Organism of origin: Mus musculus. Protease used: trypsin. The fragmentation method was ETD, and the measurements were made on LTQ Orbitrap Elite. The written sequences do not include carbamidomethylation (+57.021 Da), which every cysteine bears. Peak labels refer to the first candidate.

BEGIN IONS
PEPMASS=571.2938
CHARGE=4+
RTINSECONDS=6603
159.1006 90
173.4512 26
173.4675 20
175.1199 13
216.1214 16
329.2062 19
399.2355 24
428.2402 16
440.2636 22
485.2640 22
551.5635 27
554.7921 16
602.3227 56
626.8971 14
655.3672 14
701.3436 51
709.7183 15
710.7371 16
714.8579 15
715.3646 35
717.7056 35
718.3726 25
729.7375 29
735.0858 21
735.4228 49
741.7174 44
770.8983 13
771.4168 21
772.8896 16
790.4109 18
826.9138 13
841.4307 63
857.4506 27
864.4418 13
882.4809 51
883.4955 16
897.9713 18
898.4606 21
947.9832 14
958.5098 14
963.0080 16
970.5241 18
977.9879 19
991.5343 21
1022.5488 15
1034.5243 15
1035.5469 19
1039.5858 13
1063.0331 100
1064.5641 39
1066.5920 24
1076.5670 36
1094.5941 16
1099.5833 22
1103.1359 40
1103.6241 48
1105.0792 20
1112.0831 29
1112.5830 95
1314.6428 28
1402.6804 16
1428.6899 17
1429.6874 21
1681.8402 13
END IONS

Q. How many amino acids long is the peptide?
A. Residue count: 19.

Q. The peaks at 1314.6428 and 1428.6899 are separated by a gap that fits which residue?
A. Delta = 114.0471; match: asparagine (N) (residue mass 114.0429).

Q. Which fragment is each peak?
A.
- 175.1199: y1
- 159.1006: z1
- 216.1214: z2
- 329.2062: z3
- 602.3227: z5
- 428.2402: z7++
- 485.2640: z8++
- 701.3436: z12++
- 864.4418: z15++
- 717.7056: z18+++
- 882.4809: c7
- 1314.6428: c11
- 1428.6899: c12
- 714.8579: c12++
- 1681.8402: c14
- 841.4307: c14++
- 897.9713: c15++
- 977.9879: c16++
- 1034.5243: c17++
- 1063.0331: c18++
- 970.5241: z8+H
- 1402.6804: z12+H
- 1429.6874: c12 isotope

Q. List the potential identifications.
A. DFIYAVRDPYGNRPLCIGR
Assignment confidence: confident
Lower-ranked matches: none close

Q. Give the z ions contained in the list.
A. z1, z2, z3, z5, z7, z8, z12, z15 and z18.